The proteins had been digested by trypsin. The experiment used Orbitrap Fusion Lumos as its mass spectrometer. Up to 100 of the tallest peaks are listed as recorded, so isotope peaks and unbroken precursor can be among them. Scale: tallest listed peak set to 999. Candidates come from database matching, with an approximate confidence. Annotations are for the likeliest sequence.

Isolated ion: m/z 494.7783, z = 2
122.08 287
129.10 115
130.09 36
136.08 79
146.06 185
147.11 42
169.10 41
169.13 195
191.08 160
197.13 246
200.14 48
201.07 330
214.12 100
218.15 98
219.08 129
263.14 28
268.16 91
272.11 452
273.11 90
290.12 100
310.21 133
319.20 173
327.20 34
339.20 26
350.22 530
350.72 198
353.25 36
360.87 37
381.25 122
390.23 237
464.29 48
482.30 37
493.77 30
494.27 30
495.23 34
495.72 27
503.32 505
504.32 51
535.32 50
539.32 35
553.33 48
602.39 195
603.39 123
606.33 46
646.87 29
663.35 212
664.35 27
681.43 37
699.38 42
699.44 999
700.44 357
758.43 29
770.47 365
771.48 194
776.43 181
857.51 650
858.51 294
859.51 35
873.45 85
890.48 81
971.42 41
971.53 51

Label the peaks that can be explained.
y1 +K at 147.11, y2 +A at 218.15, y3 +T at 319.20, y4 +A at 390.23, y5 +I at 503.32, y6 +V at 602.39, y7 +P at 699.44, y7 2+ at 350.22, y8 +A at 770.47, y9 +S at 857.51, b2 +MS at 219.08, b3 +A at 290.12, y1-H2O at 129.10, y1-NH3 at 130.09, y2-H2O at 200.14, y7-H2O at 681.43, b2-H2O at 201.07, b3-H2O at 272.11, a2 at 191.08, internal-AP at 169.10, internal-PV-CO at 169.13, internal-PV at 197.13, internal-APV at 268.16, internal-PVI at 310.21, internal-APVI at 381.25, internal-PVIAT at 482.30, internal-PVIATA at 553.33, b3-H2O isotope at 273.11, y7 2+ isotope at 350.72, y5 isotope at 504.32, y6 isotope at 603.39, y7 isotope at 700.44, y8 isotope at 771.48, y9 isotope at 858.51, y9 2nd isotope at 859.51

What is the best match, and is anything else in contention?
MSAPVIATAK, probability 0.99

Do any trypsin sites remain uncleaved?
There are none.

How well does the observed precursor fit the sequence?
Calculation gives m/z 494.7784, hence an error of -0.3 ppm.

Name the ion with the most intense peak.
mz=699.44; ion=y7; description=the last 7 residues (PVIATAK), charge 1+